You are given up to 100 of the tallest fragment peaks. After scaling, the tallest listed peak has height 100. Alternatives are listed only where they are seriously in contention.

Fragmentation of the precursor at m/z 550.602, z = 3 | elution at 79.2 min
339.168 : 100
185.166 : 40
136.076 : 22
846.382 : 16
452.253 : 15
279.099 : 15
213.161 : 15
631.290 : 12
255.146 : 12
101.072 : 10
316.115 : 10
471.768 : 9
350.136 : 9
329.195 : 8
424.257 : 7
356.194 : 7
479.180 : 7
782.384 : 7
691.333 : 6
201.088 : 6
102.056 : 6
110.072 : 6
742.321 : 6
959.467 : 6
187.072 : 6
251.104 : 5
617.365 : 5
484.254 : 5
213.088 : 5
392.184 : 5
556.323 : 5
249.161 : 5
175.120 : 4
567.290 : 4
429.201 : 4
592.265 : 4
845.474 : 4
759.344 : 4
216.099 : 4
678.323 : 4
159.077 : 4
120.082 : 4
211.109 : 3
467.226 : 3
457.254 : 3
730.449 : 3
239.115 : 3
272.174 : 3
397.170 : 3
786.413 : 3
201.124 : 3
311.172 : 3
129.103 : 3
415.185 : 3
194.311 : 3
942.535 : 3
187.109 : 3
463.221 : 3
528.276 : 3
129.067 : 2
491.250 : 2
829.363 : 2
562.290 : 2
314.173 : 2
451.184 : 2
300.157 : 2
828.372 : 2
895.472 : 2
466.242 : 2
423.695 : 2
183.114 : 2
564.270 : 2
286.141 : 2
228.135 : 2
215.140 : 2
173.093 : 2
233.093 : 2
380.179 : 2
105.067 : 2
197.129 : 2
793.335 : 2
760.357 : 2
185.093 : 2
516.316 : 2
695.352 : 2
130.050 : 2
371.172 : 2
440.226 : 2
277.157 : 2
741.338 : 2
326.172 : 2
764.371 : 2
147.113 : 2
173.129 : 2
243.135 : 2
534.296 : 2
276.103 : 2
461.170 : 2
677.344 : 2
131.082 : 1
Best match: VLYDAELSQM(+15.99)QTHV
Chance of being right: 99%
Next best: -
Molecular formula: C71H112N18O25S | Calculated mass: 1648.7767 Da | Explained intensity: 46% | Backbone bonds with an ion: 10 of 13 | Protein: Keratin, type II cytoskeletal 4 (KRT4, P19013) | Position in protein: 274-287 | Taxon: Homo sapiens | Observed mass: 1648.784 Da
Fragment assignments:
| m/z | ion |
|---|---|
| 255.146 | y(2) |
| 356.194 | y(3) |
| 484.254 | y(4) |
| 631.290 | y(5) |
| 759.344 | y(6) |
| 380.179 | y(6)²⁺ |
| 846.382 | y(7) |
| 423.695 | y(7)²⁺ |
| 959.467 | y(8) |
| 213.161 | b(2) |
| 491.250 | b(4) |
| 562.290 | b(5) |
| 691.333 | b(6) |
| 466.242 | y(4)-H2O |
| 467.226 | y(4)-NH3 |
| 567.290 | y(5)-CH4SO |
| 695.352 | y(6)-CH4SO |
| 741.338 | y(6)-H2O |
| 742.321 | y(6)-NH3 |
| 371.172 | y(6)-H2O²⁺ |
| 782.384 | y(7)-CH4SO |
| 828.372 | y(7)-H2O |
| 829.363 | y(7)-NH3 |
| 415.185 | y(7)-NH3²⁺ |
| 895.472 | y(8)-CH4SO |
| 786.413 | b(7)-H2O |
| 185.166 | a(2) |
| 534.296 | a(5) |
| 314.173 | int AEL |
| 316.115 | int DAE |
| 350.136 | int YDA |
| 392.184 | int LYD |
| 429.201 | int DAEL |
| 463.221 | int LYDA |
| 479.180 | int YDAE |
| 101.072 | Imm-Q |
| 102.056 | Imm-E |
| 110.072 | Imm-H |
| 136.076 | Imm-Y |

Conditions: Sample origin: Homo sapiens. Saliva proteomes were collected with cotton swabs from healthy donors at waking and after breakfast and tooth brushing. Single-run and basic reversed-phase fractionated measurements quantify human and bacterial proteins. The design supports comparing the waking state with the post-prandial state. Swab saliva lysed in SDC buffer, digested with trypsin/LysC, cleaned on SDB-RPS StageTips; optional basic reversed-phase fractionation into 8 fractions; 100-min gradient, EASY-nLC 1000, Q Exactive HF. Experimental condition: material: saliva; clinical group: healthy; fraction: 2. Frag. method: HCD.